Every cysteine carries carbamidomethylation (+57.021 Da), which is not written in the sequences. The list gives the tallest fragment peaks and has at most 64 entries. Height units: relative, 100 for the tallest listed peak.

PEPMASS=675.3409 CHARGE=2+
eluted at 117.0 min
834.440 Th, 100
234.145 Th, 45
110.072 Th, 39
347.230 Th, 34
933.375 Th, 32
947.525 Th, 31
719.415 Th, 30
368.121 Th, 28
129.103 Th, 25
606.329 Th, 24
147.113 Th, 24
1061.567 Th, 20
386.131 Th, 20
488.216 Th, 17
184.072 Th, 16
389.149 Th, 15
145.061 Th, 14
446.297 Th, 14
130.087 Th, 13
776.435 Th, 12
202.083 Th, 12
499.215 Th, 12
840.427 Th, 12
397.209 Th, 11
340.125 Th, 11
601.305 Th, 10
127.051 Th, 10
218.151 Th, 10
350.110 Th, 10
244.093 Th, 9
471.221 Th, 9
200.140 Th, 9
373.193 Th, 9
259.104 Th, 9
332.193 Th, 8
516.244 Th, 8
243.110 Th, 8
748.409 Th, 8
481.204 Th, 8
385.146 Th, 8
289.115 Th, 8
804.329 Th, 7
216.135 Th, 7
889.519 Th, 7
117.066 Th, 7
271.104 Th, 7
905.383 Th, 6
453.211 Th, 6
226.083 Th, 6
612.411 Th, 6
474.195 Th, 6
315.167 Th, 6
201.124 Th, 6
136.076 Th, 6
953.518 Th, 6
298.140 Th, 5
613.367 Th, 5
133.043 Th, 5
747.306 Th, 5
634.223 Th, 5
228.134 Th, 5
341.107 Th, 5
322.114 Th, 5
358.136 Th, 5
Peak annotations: y7 (834.440), y2 (234.145), y3 (347.230), y8 (947.525), y6 (719.415), y1-H2O (129.103), y5 (606.329), y1 (147.113), y9 (1061.567), b5-NH3 (386.131), int DLCV (488.216), b3-H2O (184.072), int DLC (389.149), b2 (145.061), y4 (446.297), y1-NH3 (130.087), b3 (202.083), b6-NH3 (499.215), b2-H2O (127.051), int NI-CO (200.140), int LCV (373.193), int GSN (259.104), b6 (516.244), b5-H2O (385.146), b4 (289.115), y2-H2O (216.135), a2 (117.066), b4-H2O (271.104), int SNI (315.167), int IS (201.124), imm C(cam) (133.043), int NI (228.134)
Candidate: GSGSNIDLCVISK, probability 0.99
Mods: only the fixed ones
Precursor mass error: +1.2 ppm
Matched intensity: 64%
Cleavages seen: 11 of 12
Organism: Homo sapiens
Observed mass: 1348.667 Da

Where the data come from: Organism of origin: Homo sapiens. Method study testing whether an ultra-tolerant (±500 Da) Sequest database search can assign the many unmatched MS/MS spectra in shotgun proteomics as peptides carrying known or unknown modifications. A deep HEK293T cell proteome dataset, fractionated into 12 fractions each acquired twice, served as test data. Method used for fragmentation: HCD.